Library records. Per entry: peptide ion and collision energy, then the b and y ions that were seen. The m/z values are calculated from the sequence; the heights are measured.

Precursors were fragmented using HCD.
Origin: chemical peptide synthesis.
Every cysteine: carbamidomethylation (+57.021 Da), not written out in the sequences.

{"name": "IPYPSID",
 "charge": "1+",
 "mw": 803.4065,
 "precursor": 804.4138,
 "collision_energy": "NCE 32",
 "mzs": [211.144,247.129,334.161,374.207,431.214,471.260,558.292,594.277,671.376,691.330],
 "intensities": [25,14,6,11,100,6,7,14,3,17],
 "ann": ["b2","y2","y3","b3","y4","b4","b5","y5","b6","y6"]}

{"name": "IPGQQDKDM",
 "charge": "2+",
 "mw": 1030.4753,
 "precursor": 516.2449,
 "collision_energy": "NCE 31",
 "mzs": [150.058,211.144,265.085,393.180,441.719,459.703,508.207,636.266,639.310,767.405,821.346,882.432,918.399],
 "intensities": [4,4,6,3,6,100,3,2,2,3,12,1,15],
 "ann": ["y1","b2","y2","y3","b8^2+","y8^2+","y4","y5","b6","b7","y7","b8","y8"]}

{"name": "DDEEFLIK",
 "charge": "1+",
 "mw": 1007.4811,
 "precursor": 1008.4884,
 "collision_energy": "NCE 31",
 "mzs": [147.113,231.061,260.197,360.104,373.281,489.146,520.349,636.215,649.392,749.299,778.435,862.383,893.461],
 "intensities": [14,14,20,37,23,100,22,80,6,31,11,3,3],
 "ann": ["y1","b2","y2","b3","y3","b4","y4","b5","y5","b6","y6","b7","y7"]}

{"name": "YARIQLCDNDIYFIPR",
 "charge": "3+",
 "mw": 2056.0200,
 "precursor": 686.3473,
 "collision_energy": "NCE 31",
 "mzs": [175.119,235.108,272.172,348.197,385.256,391.209,504.293,510.750,532.324,567.772,625.285,632.352,695.388,745.436,808.472,905.466,923.499,1020.493,1037.542,1152.568,1249.563,1362.647],
 "intensities": [8,2,26,2,16,8,4,4,50,2,15,25,100,26,20,12,11,10,2,6,34,4],
 "ann": ["y1","b2","y2","y5^2+","y3","b3","b4","b8^2+","y4","b9^2+","b10^2+","b5","y5","b6","y6","b7","y7","b8","y8","y9","b10","b11"]}